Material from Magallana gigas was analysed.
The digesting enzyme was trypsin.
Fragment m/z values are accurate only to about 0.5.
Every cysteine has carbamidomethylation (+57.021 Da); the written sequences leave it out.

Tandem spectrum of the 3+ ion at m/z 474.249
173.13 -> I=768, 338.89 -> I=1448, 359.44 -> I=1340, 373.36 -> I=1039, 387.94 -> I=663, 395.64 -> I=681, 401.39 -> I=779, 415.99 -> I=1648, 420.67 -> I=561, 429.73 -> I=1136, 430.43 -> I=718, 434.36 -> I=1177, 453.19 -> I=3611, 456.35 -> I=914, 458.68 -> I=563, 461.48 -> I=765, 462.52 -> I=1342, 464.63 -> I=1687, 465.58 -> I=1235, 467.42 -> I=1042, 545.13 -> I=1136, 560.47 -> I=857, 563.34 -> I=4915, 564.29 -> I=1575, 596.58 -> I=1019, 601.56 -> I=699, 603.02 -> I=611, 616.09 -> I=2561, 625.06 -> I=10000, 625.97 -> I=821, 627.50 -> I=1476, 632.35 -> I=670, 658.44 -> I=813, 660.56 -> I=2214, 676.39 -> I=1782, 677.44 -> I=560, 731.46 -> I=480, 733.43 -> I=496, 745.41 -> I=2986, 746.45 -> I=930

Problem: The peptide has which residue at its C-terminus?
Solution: K = lysine.

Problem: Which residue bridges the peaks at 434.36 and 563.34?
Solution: gap=128.98; residue=glutamate (E); residue mass=129.04

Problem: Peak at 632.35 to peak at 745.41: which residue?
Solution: gap=113.06; residue=leucine or isoleucine (L/I); residue mass=113.08

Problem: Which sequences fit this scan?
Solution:
1. TAEKSDLLETWK - 0.99

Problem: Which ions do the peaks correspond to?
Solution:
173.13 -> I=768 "b2", 338.89 -> I=1448 "y5^2", 359.44 -> I=1340 "unassigned", 373.36 -> I=1039 "b7^2", 387.94 -> I=663 "unassigned", 395.64 -> I=681 "unassigned", 401.39 -> I=779 "unassigned", 415.99 -> I=1648 "unassigned", 420.67 -> I=561 "unassigned", 429.73 -> I=1136 "b8^2", 430.43 -> I=718 "unassigned", 434.36 -> I=1177 "y3", 453.19 -> I=3611 "y7^2", 456.35 -> I=914 "unassigned", 458.68 -> I=563 "unassigned", 461.48 -> I=765 "unassigned", 462.52 -> I=1342 "unassigned", 464.63 -> I=1687 "unassigned", 465.58 -> I=1235 "unassigned", 467.42 -> I=1042 "unassigned", 545.13 -> I=1136 "b10^2", 560.47 -> I=857 "y9^2", 563.34 -> I=4915 "y4", 564.29 -> I=1575 "y4+i", 596.58 -> I=1019 "unassigned", 601.56 -> I=699 "unassigned", 603.02 -> I=611 "unassigned", 616.09 -> I=2561 "unassigned", 625.06 -> I=10000 "y10^2", 625.97 -> I=821 "unassigned", 627.50 -> I=1476 "unassigned", 632.35 -> I=670 "b6", 658.44 -> I=813 "y5-H2O", 660.56 -> I=2214 "y11^2", 676.39 -> I=1782 "y5", 677.44 -> I=560 "y5+i", 731.46 -> I=480 "unassigned", 733.43 -> I=496 "unassigned", 745.41 -> I=2986 "b7", 746.45 -> I=930 "b7+i"

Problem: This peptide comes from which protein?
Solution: NADP-dependent oxidoreductase domain-containing protein (A0A8W8LUI5), residues 139 to 150; the same sequence is also encoded elsewhere (other genes: 1).

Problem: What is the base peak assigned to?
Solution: Ion: y10^2. m/z: 625.06. Corresponds to the last 10 residues (EKSDLLETWK), charge 2+.

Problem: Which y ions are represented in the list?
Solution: y3, y4, y5, y7, y9, y10 and y11.

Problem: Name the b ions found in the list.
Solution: b2, b6, b7, b8 and b10.